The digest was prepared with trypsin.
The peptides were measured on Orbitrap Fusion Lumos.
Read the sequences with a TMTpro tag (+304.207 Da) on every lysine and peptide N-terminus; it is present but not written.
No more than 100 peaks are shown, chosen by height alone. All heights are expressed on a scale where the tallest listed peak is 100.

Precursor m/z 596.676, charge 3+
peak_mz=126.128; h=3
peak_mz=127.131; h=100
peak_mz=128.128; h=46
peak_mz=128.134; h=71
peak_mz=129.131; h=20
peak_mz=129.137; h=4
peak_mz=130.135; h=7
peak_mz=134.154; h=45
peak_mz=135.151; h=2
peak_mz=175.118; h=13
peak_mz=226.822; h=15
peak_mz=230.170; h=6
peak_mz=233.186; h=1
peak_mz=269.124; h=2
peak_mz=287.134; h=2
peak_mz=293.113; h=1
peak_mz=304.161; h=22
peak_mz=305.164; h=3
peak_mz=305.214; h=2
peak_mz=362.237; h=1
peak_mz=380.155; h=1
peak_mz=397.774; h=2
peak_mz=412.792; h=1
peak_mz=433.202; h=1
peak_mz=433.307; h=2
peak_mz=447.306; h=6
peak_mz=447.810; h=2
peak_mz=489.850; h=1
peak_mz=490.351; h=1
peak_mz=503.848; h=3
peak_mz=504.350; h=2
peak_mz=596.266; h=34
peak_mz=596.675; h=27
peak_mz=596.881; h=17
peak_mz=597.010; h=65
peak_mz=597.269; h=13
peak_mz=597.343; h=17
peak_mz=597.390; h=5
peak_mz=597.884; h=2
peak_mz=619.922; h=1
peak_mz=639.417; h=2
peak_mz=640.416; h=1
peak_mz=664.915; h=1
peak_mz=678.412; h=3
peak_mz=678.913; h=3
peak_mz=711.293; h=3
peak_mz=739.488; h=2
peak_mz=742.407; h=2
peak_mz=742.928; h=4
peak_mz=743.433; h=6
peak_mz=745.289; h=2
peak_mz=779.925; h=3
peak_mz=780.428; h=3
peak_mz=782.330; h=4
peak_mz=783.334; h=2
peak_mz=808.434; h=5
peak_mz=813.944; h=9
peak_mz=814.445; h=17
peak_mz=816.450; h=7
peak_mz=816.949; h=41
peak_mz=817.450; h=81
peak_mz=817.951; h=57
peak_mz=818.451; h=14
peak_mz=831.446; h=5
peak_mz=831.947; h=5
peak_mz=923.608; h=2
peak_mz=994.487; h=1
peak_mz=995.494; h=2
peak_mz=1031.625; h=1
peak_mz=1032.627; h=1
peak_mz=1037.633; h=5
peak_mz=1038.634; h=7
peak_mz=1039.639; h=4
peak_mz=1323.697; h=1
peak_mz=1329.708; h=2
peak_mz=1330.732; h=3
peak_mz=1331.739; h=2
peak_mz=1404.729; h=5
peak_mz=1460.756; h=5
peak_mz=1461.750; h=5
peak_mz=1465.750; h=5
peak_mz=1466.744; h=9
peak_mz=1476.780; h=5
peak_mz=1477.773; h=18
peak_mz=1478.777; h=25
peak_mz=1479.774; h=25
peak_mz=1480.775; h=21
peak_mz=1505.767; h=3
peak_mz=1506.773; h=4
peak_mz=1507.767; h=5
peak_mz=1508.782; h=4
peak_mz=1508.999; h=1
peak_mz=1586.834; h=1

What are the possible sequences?
GKVIADYEER
Match confidence: confident, 99%
Close rivals: none

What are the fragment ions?
126.13 reporter; 127.13 reporter; 128.13 reporter; 128.13 reporter; 129.13 reporter; 129.14 reporter; 130.14 reporter; 134.15 reporter; 135.15 reporter; 175.12 y1; 287.13 y2-NH3; 304.16 y2; 305.16 y2+i; 305.21 tag ion; 362.24 b1; 397.77 b2(2+); 433.20 y3; 447.31 b3(2+); 447.81 b3(2+)+i; 503.85 b4(2+); 504.35 b4(2+)+i; 596.68 precursor(3+); 678.41 b7(2+); 678.91 b7(2+)+i; 711.29 y5; 742.93 b8(2+); 743.43 b8(2+)+i; 782.33 y6; 783.33 y6+i; 994.49 y8

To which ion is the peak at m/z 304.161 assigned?
The peak at m/z 304.161 is y2: the last 2 residues (ER), charge 1+.

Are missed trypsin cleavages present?
Uncut after K2; total 1.

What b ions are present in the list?
b1, b2, b3, b4, b7 and b8.

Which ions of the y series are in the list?
y1, y2, y3, y5, y6 and y8.